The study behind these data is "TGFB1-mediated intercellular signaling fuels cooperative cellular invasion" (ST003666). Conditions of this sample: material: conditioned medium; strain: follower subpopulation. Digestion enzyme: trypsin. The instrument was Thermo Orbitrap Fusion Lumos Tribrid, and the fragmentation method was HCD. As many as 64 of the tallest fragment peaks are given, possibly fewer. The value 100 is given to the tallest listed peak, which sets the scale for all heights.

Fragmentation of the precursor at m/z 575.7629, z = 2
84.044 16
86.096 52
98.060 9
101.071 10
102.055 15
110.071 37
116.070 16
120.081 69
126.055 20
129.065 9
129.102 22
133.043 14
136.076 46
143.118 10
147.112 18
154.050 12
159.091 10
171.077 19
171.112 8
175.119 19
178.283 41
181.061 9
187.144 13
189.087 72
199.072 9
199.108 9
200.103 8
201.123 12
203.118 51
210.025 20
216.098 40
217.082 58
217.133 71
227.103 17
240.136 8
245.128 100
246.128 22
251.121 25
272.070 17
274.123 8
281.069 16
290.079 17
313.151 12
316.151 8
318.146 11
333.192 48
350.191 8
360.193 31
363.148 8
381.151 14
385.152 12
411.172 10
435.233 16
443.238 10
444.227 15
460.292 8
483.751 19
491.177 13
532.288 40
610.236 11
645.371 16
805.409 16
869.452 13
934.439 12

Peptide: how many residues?
9 residues.

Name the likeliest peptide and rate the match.
SEEC[Carbamidomethyl]IAQWK
Confidence: confident, 99%

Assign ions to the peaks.
147.112 = y1 +K, 333.192 = y2 +W, 532.288 = y4 +AQ, 645.371 = y5 +I, 805.409 = y6 +C[Carbamidomethyl], 934.439 = y7 +E, 217.082 = b2 +SE, 129.102 = y1-H2O, 443.238 = y3-H2O, 444.227 = y3-NH3, 199.072 = b2-H2O, 189.087 = a2, 84.044 = E-H2O immonium, 86.096 = L/I immonium, 101.071 = Q immonium, 102.055 = E immonium, 133.043 = C(cam) immonium, 159.091 = W immonium

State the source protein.
Tyrosine--tRNA ligase, cytoplasmic (YARS1, P54577), residues 498 to 506.